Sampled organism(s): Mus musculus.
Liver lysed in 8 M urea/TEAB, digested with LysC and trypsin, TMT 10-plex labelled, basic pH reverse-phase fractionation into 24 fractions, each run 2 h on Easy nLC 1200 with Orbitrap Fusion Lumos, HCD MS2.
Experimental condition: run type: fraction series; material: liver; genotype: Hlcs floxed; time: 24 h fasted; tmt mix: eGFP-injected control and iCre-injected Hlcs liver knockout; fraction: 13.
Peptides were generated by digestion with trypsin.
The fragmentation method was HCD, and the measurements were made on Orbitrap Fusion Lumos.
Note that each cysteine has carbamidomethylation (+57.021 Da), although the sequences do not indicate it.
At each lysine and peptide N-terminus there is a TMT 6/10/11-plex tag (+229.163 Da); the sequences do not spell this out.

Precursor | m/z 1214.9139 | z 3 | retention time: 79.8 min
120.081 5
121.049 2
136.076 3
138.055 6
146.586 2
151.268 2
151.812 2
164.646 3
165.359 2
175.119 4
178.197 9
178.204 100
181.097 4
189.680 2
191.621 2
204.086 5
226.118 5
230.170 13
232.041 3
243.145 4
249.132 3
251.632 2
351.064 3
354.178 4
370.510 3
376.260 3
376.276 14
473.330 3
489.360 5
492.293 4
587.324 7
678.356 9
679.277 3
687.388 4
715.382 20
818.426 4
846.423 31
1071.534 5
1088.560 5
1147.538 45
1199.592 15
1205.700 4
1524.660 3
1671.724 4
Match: DIEQMPQQPTYVQALFDFDPQEDGELGFR, 90%
PTMs: only the fixed ones | Molecular formula: C160[13C]4H241N38[15N]O53S | Share of listed intensity explained: 48% | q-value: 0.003 | Protein match: Growth factor receptor-bound protein 2 (Grb2, Q60631) | Residues: 150-178 | Residues whose order the peaks leave open: D1-E3, P6-Q7, P9-L15, D17-D19, P20-D23, G24-E25, L26-F28
Matched peaks:
  175.119 y1
  492.293 y4
  678.356 y6
  1147.538 y10
  1524.660 y13
  1671.724 y14
  587.324 b3
  715.382 b4
  846.423 b5
  1071.534 b7
  1199.592 b8
  687.388 a4
  818.426 a5
  226.118 int. PQ
  354.178 int. PQQ
  120.081 imm. F
  136.076 imm. Y
  230.170 cleaved tag